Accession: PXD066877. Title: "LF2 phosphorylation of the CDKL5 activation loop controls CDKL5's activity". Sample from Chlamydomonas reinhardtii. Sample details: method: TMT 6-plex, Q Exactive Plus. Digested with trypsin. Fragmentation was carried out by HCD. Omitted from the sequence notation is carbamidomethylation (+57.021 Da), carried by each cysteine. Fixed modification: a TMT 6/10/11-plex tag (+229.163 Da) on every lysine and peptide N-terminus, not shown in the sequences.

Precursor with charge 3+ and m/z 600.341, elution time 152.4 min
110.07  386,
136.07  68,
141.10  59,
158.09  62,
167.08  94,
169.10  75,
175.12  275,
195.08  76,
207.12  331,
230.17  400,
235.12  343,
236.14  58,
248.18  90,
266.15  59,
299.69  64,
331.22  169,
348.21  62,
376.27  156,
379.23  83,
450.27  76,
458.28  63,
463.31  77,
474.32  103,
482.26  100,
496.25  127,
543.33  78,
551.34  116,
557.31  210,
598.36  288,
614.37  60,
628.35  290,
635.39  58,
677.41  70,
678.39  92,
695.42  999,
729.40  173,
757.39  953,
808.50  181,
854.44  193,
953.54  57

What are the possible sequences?
1. TPEAEPHLPPALAAR, very high

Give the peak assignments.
{"110.07": "H immonium", "141.10": "PA-CO internal", "158.09": "y1-NH3", "169.10": "PA internal", "175.12": "y1", "207.12": "PH-CO internal", "230.17": "cleaved tag", "235.12": "PH internal", "266.15": "PPA internal", "299.69": "y6++", "331.22": "b1", "348.21": "y7++", "379.23": "LPPA internal", "450.27": "PPALA internal", "496.25": "b7++", "557.31": "b3", "598.36": "y6", "628.35": "b4", "678.39": "y7-NH3", "695.42": "y7", "729.40": "a5", "757.39": "b5", "808.50": "y8", "854.44": "b6"}

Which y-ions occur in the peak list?
y1, y6, y7 and y8.

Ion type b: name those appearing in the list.
b1, b3, b4, b5, b6 and b7.